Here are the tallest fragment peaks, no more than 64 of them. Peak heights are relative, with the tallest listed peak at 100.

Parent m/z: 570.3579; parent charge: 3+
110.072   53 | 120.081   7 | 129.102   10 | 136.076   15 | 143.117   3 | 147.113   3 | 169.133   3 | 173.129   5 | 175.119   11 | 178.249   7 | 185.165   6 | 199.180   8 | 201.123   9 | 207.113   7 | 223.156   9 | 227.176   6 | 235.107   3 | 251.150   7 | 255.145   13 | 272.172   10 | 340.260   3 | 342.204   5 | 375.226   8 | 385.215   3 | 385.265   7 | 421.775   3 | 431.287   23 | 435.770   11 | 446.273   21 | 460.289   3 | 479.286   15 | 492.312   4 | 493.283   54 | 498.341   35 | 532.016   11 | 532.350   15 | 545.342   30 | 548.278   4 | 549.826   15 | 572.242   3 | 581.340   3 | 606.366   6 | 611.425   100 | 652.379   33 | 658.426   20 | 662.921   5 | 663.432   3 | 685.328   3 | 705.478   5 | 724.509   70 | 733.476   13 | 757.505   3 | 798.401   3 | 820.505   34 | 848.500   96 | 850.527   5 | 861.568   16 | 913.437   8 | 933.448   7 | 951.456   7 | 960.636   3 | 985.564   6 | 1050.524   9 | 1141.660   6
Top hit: DIRPVAPVHILIIPR 0.99
Monoisotopic mass: 1708.0512 Da
Precursor mass error: +0.4 ppm
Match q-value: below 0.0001
Measured neutral mass: 1708.052 Da
Assignments:
ion	m/z
y1 +R	175.119
y2 +P	272.172
y4 +II	498.341
y5 +L	611.425
y6 +I	724.509
y7 +H	861.568
y7++	431.287
y8 +V	960.636
y14+++	532.016
b5	581.340
b6 +A	652.379
b8 +PV	848.500
b9 +H	985.564
b9++	493.283
b10++ +I	549.826
b11++ +L	606.366
y2-NH3	255.145
a2	201.123
a8	820.505
internal IL-CO	199.180
internal HI-CO	223.156
internal IL	227.176
internal HI	251.150
internal ILI	340.260
Imm-H	110.072
y14+++ M+1	532.350
Probable co-eluting peptide: YAGFKPDATVIVATVR (3+), giving b2 235.107, y4 446.273, y5 545.342, y6 658.426, b9 951.456, b10 1050.524, y11 1141.660

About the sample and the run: The sample was taken from Moorella thermoacetica ATCC 39073. Sample details: strain: ATCC 39073. Proteolysis was carried out with trypsin. MS/MS on Orbitrap Fusion Lumos, fragmentation by HCD.